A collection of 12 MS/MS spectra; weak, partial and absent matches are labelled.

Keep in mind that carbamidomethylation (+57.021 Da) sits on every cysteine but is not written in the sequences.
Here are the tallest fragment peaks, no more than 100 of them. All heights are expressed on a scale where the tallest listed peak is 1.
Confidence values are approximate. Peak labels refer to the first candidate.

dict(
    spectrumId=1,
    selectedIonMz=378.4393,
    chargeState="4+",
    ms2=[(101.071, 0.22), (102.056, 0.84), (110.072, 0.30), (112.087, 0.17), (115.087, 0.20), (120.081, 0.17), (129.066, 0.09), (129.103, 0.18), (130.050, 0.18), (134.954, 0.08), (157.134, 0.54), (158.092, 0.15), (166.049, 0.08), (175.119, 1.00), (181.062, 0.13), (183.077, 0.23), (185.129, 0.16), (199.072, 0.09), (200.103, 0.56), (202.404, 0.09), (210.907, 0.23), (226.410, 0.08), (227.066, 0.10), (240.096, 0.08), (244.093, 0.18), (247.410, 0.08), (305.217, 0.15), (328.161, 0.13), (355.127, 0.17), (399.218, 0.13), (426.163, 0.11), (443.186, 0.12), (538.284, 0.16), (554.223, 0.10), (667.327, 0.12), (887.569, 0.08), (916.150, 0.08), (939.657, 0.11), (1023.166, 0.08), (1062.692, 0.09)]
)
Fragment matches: y1 at 175.119, y6++ at 399.218, b2 at 200.103, b3 at 328.161, b4 at 443.186, y1-NH3 at 158.092, y4-NH3 at 538.284, y5-NH3 at 667.327, b2-NH3 at 183.077, b4-NH3 at 426.163, b5-H2O at 554.223, imm Q at 101.071, imm E at 102.056, imm H at 110.072, imm R-NH3 at 112.087
Peptide call: AQQDEAALESHRR
Reliability: 0.90
Modified residues: none
Measured neutral mass: 1509.728 Da

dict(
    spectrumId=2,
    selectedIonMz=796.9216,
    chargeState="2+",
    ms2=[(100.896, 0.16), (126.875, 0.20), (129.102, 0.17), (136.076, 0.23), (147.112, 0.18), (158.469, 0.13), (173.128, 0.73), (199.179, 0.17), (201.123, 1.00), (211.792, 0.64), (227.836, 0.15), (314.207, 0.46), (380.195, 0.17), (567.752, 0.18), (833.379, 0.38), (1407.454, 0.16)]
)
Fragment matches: y1 at 147.112, y7 at 833.379, b2 at 201.123, b3 at 314.207, y1-H2O at 129.102, a2 at 173.128, imm Y at 136.076
Peptide call: TVLLYGIPNCDTVK
Reliability: 0.90
Modified residues: only the fixed ones
Measured neutral mass: 1591.829 Da

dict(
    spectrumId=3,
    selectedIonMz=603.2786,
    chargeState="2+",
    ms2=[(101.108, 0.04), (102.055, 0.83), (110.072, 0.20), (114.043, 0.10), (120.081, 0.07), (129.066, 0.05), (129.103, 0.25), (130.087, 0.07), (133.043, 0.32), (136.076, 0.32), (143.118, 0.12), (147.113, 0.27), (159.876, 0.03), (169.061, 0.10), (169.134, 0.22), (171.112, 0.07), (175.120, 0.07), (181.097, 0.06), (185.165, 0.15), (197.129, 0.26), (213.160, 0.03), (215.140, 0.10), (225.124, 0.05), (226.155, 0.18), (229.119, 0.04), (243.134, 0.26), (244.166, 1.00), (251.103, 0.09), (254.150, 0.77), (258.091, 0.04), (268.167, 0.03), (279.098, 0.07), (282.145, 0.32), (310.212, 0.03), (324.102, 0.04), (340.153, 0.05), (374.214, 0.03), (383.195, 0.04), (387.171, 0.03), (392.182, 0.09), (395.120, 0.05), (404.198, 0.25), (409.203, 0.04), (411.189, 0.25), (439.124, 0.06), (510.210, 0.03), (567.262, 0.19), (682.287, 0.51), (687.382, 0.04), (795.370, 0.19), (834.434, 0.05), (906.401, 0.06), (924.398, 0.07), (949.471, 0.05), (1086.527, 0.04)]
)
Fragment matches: y1 at 147.113, y2 at 244.166, y3 at 404.198, y4 at 567.262, y5 at 682.287, y6 at 795.370, b2 at 169.061, b3 at 282.145, b4 at 411.189, y1-H2O at 129.103, y1-NH3 at 130.087, y2-H2O at 226.155, y3-NH3 at 387.171, y7-H2O at 906.401, a3 at 254.150, a4 at 383.195, int GI-CO at 143.118, int GI at 171.112, int IE-CO at 215.140, int IE-H2O at 225.124, int ID at 229.119, int IE at 243.134, int DY-CO at 251.103, int CP at 258.091, int DY at 279.098, int YC at 324.102, int IDY at 392.182, imm K at 101.108, imm E at 102.055, imm C(cam) at 133.043, imm Y at 136.076
Peptide call: (-17.03)-QGIEIDYCPK
Reliability: 0.99
Modified residues: cyclisation to pyroglutamate on the N-terminus
Measured neutral mass: 1204.543 Da

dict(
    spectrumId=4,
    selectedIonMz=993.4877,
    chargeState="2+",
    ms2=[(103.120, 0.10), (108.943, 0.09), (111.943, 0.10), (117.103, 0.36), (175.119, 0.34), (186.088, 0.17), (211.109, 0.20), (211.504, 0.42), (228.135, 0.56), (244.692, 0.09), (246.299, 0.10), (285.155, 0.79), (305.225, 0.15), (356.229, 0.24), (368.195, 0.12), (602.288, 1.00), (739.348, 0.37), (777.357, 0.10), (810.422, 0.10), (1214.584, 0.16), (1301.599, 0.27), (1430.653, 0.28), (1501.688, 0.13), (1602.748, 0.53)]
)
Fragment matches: y1 at 175.119, y5 at 602.288, y6 at 739.348, y11 at 1214.584, y12 at 1301.599, y13 at 1430.653, y14 at 1501.688, y15 at 1602.748, b2 at 228.135, b3 at 285.155, b2-NH3 at 211.109, int QG at 186.088
Peptide call: VQGVTAESGGFTIHPNTDR
Reliability: 0.99
Modified residues: none
Measured neutral mass: 1984.961 Da

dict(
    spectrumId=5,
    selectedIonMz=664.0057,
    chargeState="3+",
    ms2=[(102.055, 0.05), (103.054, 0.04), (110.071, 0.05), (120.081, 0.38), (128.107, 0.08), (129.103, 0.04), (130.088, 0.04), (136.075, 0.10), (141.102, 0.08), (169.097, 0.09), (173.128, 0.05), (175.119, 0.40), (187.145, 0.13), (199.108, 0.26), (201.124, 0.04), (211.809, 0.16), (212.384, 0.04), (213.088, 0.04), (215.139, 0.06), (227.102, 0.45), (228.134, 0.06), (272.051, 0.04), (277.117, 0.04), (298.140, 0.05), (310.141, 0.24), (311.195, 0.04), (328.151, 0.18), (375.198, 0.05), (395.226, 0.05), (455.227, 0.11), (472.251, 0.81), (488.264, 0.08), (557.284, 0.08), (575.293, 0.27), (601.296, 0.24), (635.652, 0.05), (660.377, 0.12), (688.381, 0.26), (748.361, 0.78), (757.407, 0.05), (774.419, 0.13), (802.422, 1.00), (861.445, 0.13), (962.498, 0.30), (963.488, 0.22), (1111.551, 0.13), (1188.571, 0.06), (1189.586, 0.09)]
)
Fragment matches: y1 at 175.119, y3 at 375.198, y4 at 472.251, y5 at 601.296, y6 at 748.361, y7 at 861.445, y8 at 962.498, b4 at 488.264, b5 at 575.293, b6 at 688.381, b7 at 802.422, y4-NH3 at 455.227, b5-H2O at 557.284, b10-H2O at 1111.551, int PA-CO at 141.102, int PA at 169.097, int SL-CO at 173.128, int TL-CO at 187.145, int PE-CO at 199.108, int SL at 201.124, int TL at 215.139, int PE at 227.102, int LN at 228.134, int FE at 277.117, int EPA at 298.140, int PET-H2O at 310.141, int PET at 328.151, imm E at 102.055, imm F at 120.081, imm Y at 136.075
Peptide call: RYPASLNPETLFEPAER
Reliability: 0.99
Modified residues: none
Measured neutral mass: 1988.995 Da

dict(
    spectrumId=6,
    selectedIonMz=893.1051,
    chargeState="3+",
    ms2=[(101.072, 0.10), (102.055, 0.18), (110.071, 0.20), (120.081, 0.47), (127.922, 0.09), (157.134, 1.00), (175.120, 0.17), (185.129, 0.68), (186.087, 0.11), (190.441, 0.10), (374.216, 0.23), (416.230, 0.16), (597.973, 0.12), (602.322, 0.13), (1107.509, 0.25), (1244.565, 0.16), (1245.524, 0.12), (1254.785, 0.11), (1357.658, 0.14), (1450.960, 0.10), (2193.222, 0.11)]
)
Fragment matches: y1 at 175.120, y3 at 374.216, y5 at 602.322, y10 at 1107.509, y11 at 1244.565, y12 at 1357.658, b2 at 185.129, a2 at 157.134, int GAG at 186.087, imm Q at 101.072, imm E at 102.055, imm H at 110.071, imm F at 120.081
Peptide call: ALEGAGFSNVQFVLHGFEGDLDAQR
Reliability: 0.90
Modified residues: none
Measured neutral mass: 2676.293 Da

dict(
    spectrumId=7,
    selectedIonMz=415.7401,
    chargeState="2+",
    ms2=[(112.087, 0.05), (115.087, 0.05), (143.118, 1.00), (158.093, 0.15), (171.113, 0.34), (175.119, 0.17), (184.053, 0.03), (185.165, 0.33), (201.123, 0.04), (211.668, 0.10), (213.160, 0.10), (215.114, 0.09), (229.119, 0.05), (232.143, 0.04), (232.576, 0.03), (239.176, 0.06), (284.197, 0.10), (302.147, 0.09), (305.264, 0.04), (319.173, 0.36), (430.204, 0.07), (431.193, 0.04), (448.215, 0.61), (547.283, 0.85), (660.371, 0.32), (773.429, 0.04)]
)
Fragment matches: y1 at 175.119, y2 at 232.143, y3 at 319.173, y4 at 448.215, y5 at 547.283, y6 at 660.371, b2 at 171.113, b3 at 284.197, y1-NH3 at 158.093, y2-NH3 at 215.114, y3-NH3 at 302.147, y4-H2O at 430.204, y4-NH3 at 431.193, a2 at 143.118, int IV-CO at 185.165, int VE-CO at 201.123, int IV at 213.160, int VE at 229.119, imm R-NH3 at 112.087
Peptide call: GLIVESGR
Reliability: 0.99
Modified residues: none
Measured neutral mass: 829.466 Da

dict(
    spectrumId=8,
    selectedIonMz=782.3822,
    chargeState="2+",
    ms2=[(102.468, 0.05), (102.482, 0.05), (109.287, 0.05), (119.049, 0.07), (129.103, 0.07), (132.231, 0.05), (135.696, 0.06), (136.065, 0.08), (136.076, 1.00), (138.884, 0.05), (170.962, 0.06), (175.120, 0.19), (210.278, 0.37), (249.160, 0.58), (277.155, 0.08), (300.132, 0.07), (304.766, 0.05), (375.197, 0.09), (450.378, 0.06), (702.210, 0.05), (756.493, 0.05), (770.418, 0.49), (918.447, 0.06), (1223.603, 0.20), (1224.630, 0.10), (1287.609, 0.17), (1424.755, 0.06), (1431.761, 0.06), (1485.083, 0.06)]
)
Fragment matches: y1 at 175.120, y3 at 375.197, y7 at 770.418, y14 at 1287.609, b2 at 277.155, a2 at 249.160, imm Y at 136.076
Peptide call: YIGGGGAAM(+15.99)PQAVAER
Reliability: 0.90
Modified residues: oxidation on M9
Measured neutral mass: 1562.750 Da

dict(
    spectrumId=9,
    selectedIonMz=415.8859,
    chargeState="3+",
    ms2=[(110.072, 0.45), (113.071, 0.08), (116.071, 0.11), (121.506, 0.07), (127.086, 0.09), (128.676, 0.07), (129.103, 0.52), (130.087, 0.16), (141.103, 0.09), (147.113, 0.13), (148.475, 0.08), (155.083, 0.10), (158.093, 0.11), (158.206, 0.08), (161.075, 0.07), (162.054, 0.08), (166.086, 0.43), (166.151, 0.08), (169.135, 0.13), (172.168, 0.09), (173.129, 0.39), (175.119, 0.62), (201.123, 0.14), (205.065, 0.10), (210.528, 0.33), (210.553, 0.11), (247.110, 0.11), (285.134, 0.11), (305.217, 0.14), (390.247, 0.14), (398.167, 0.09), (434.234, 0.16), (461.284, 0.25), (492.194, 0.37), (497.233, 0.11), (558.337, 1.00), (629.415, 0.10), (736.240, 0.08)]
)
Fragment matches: y1 at 175.119, y3 at 390.247, y4 at 461.284, y5 at 558.337, b2 at 247.110, b5 at 492.194, y1-NH3 at 158.093
Peptide call: VM(+15.99)GMGPVPASKR
Reliability: 0.75
Not ruled out: VMGM(+15.99)GPVPASKR (confidence 0.25)
These differ only in where the modification sits.
Measured neutral mass: 1244.636 Da

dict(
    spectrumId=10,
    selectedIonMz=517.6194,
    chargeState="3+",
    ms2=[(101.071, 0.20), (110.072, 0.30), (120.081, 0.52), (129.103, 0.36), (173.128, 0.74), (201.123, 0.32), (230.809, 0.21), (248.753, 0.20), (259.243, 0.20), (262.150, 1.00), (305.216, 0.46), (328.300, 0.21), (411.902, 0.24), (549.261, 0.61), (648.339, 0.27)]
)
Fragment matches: y2 at 262.150, y5 at 549.261, y6 at 648.339, imm F at 120.081
Peptide call: KRPFFNIVATDSR
Reliability: 0.90
Modified residues: none
Measured neutral mass: 1549.836 Da

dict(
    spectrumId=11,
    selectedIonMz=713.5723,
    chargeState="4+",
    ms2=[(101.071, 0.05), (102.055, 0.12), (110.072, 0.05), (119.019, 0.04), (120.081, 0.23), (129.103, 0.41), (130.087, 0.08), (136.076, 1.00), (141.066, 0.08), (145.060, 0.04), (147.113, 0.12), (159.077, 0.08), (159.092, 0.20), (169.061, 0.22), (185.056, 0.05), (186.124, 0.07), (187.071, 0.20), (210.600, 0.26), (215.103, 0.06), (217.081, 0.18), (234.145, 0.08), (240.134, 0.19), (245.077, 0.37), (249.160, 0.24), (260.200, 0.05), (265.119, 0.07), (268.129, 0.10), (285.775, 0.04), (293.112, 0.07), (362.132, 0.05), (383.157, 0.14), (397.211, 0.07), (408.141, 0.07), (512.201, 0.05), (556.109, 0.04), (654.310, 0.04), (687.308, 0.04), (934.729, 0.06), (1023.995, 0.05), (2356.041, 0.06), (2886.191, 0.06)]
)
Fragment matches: y1 at 147.113, y2 at 234.145, y3 at 397.211, y5 at 654.310, b2 at 187.071, y1-H2O at 129.103, y1-NH3 at 130.087, b2-H2O at 169.061, b3-H2O at 268.129, b4-H2O at 383.157, b5-H2O at 512.201, a1 at 102.055, a2 at 159.077, int GK at 186.124, int VD at 215.103, int DE-CO at 217.081, int DE at 245.077, int EY-CO at 265.119, int EY at 293.112, int DEY at 408.141, imm Q at 101.071, imm Y at 136.076, imm W at 159.092
Peptide call: EGVDEYIDGWGDRIEYDGKQEYSK
Reliability: 0.60
Measured neutral mass: 2850.260 Da

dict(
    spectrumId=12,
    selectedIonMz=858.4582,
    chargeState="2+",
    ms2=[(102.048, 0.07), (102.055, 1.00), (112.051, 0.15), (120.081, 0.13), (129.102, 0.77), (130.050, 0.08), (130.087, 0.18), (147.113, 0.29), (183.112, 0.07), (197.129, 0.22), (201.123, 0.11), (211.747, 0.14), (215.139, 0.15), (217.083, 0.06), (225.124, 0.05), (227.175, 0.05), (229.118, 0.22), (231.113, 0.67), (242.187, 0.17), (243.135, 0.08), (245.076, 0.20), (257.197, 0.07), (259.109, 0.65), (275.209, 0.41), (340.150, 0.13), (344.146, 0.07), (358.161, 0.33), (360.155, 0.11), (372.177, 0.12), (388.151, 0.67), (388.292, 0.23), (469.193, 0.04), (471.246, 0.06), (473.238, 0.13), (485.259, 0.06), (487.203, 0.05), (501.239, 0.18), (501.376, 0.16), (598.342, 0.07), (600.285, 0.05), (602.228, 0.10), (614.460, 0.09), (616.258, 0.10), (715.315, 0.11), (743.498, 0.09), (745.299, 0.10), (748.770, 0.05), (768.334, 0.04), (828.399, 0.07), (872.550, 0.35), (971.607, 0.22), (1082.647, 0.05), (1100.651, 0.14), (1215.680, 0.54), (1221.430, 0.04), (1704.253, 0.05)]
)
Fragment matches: y1 at 147.113, y2 at 275.209, y3 at 388.292, y4 at 501.376, y5 at 614.460, y6 at 743.498, y7 at 872.550, y8 at 971.607, y9 at 1100.651, y10 at 1215.680, b2 at 259.109, b3 at 388.151, b4 at 501.239, b5 at 616.258, b6 at 745.299, y1-H2O at 129.102, y1-NH3 at 130.087, y2-H2O at 257.197, y9-H2O at 1082.647, a2 at 231.113, a3 at 360.155, a4 at 473.238, int ID-CO at 201.123, int EI-CO at 215.139, int DE-CO at 217.083, int EI-H2O at 225.124, int LL at 227.175, int ID at 229.118, int LK at 242.187, int EI at 243.135, int DE at 245.076, int EID-H2O at 340.150, int DEV at 344.146, int EID at 358.161, int EEL at 372.177, int VEEL at 471.246, int EELL at 485.259, int EIDE at 487.203, imm E at 102.055, imm F at 120.081
Peptide call: (-17.03)-QFEIDEVEELLLKK
Reliability: 0.99
Modified residues: cyclisation to pyroglutamate on the N-terminus
Measured neutral mass: 1714.902 Da

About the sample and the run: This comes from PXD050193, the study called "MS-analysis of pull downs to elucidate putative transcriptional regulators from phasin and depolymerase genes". This one is from Cupriavidus necator H16. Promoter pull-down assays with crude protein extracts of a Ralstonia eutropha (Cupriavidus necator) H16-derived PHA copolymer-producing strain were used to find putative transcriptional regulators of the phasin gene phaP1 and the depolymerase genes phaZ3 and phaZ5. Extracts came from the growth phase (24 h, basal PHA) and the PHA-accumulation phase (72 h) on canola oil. Protease: trypsin. These spectra were measured on Q Exactive HF. Processing: isotope clusters collapsed and converted to charge 1; other peaks left as measured.